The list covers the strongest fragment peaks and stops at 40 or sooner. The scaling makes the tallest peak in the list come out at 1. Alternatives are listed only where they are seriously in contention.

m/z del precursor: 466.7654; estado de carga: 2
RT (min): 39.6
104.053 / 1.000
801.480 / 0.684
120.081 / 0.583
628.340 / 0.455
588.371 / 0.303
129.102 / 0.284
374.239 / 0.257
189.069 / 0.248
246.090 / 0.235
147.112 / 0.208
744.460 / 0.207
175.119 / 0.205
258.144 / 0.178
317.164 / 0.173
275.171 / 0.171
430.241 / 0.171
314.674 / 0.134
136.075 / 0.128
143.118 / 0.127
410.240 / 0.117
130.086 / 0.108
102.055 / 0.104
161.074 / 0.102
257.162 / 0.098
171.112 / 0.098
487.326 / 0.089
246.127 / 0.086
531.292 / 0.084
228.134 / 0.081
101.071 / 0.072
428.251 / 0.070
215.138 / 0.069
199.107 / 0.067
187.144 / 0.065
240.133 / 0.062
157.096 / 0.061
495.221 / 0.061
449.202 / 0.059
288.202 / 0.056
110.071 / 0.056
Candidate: MGGVTIVQK
Estimated probability: 99%
Alternatives: none close
Modified residues: none
Intensity explained: 61%
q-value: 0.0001
Organism: Marchantia polymorpha
Residues the ladder does not order: none
Annotated peaks:
ion	m/z
immonium Q	101.071
immonium M	104.053
y1-18	129.102
y1-17	130.086
y1	147.112
internal-GV	157.096
a2	161.074
internal-TI-28	187.144
b2	189.069
internal-TI	215.138
internal-VQ	228.134
b3	246.090
y2-18	257.162
y2-17	258.144
y2	275.171
y3	374.239
y4	487.326
y5	588.371
y7	744.460
y8	801.480

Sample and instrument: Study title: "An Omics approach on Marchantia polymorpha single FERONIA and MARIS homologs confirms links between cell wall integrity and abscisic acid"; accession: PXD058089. This one is from Marchantia polymorpha. Experimental condition: run type: fraction series; material: thallus with rhizoids; pooled conditions: Tak-1, Tak-2, Mpfer-1, Mpmri-1; extract: strong cation exchange fractionation; fraction: SCX fraction 7. Enzymatic digestion was performed using trypsin. Precursors were fragmented using HCD; instrument: Q Exactive Plus.